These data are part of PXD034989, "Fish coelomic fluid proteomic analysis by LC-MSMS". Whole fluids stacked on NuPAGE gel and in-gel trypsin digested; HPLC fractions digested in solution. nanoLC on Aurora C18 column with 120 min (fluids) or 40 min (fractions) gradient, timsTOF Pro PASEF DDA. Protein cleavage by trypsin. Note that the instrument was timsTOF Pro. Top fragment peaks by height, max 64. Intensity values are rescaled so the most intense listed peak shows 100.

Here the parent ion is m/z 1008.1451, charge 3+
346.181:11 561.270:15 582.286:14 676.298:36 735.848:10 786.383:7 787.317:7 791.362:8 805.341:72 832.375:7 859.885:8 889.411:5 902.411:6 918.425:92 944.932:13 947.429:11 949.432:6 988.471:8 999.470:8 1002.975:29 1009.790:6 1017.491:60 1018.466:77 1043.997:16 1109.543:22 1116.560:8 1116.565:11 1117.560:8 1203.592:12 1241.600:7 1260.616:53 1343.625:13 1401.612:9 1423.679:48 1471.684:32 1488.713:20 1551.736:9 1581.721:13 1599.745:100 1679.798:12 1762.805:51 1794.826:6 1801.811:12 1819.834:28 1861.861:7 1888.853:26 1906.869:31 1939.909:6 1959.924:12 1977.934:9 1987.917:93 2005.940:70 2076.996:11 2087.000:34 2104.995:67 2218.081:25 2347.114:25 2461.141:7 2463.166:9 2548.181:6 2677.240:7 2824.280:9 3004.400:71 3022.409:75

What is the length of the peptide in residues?
Residue count: 27.

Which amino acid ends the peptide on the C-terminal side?
That is arginine (R).

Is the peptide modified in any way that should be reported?
Yes. Mods: oxidation on M4.

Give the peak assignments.
- y3, 346.18
- y5, 561.27
- y6, 676.30
- y7, 805.34
- y8, 918.43
- y9, 1017.49
- y10, 1116.57
- y11, 1203.59
- y12, 1260.62
- y13, 1423.68
- y14, 1551.74
- y15, 1679.80
- y16, 1794.83
- y18^2, 1002.98
- y25, 2824.28
- b8, 947.43
- b9, 1018.47
- b12, 1343.63
- b13, 1471.68
- b14, 1599.75
- b15, 1762.81
- b16, 1819.83
- b17, 1906.87
- b18, 2005.94
- b19, 2105.00
- b20, 2218.08
- b20^2, 1109.54
- b21, 2347.11
- b24, 2677.24
- b14-H2O, 1581.72
- b14-H2O^2, 791.36
- b16-H2O, 1801.81
- b17-H2O, 1888.85
- b17-H2O^2, 944.93
- b18-H2O, 1987.92
- b19-H2O, 2087.00
- b19-H2O^2, 1044.00
- a18, 1977.93
- a19, 2077.00
- prec, 3022.41
- internal-PLDQQ, 582.29
- y10+i, 1117.56

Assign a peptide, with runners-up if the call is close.
VVTM(ox)DTHFAPLDQQYGSVVLEDSQGNR (confidence 0.99)

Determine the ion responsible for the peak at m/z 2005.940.
What appears at m/z 2005.940 is b18, namely the first 18 residues (VVTMDTHFAPLDQQYGSV), charge 1+.

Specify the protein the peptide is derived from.
Alpha-2-macroglobulin-like isoform X4 (LOC109103357, A0A9Q9X523, Cyprinus carpio), residues 146 to 172 (shared; other genes: 1).

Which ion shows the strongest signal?
Assignment for m/z 1599.745: b14, i.e. the first 14 residues (VVTMDTHFAPLDQQ), charge 1+.